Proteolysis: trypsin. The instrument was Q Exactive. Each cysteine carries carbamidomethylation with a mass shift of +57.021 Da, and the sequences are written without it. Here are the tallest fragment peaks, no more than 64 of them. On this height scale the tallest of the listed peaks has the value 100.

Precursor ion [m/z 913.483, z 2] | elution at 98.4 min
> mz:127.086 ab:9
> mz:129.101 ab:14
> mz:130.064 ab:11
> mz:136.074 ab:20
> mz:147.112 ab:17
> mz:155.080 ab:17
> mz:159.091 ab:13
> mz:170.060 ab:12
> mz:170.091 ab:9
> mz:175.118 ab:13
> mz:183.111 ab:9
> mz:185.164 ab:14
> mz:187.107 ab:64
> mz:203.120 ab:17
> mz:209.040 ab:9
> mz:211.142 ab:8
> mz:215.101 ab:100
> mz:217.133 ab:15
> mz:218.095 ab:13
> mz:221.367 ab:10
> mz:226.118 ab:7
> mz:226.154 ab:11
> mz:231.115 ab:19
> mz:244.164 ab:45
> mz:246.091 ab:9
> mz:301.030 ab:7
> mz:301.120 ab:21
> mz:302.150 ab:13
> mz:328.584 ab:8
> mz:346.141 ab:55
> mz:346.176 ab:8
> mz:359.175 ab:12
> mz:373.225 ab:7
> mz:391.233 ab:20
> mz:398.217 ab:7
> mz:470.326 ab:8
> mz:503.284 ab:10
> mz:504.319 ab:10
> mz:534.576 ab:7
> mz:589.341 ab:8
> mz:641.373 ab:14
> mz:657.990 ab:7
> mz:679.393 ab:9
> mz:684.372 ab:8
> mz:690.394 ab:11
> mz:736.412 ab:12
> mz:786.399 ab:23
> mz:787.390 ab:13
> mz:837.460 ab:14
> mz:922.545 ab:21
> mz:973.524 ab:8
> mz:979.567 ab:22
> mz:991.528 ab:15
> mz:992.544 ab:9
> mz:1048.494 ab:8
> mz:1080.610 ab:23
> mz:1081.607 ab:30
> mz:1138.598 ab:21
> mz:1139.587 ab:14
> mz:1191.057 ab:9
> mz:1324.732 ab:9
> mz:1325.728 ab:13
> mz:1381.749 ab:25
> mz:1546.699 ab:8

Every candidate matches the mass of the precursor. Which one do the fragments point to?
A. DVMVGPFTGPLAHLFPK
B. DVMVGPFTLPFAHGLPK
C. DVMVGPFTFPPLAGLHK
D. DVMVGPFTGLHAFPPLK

A. Series b and y, matched ions: 12 for A, 8 for B, 7 for C and 8 for D.

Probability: 99%
Fragment matches:
  127.09 GP-CO internal
  129.10 y1-H2O
  147.11 y1
  155.08 GP internal
  187.11 a2
  203.12 VM-CO internal
  211.14 PL internal
  215.10 b2
  226.15 y2-H2O
  231.12 VM internal
  244.16 y2
  302.15 GPF internal
  346.14 b3
  346.18 PFT internal
  391.23 y3
  398.22 HLF internal
  504.32 y4
  641.37 y5
  922.55 y8
  979.57 y9
  1080.61 y10
  1081.61 y10 iso1
  1324.73 y12
  1325.73 y12 iso1
  1381.75 y13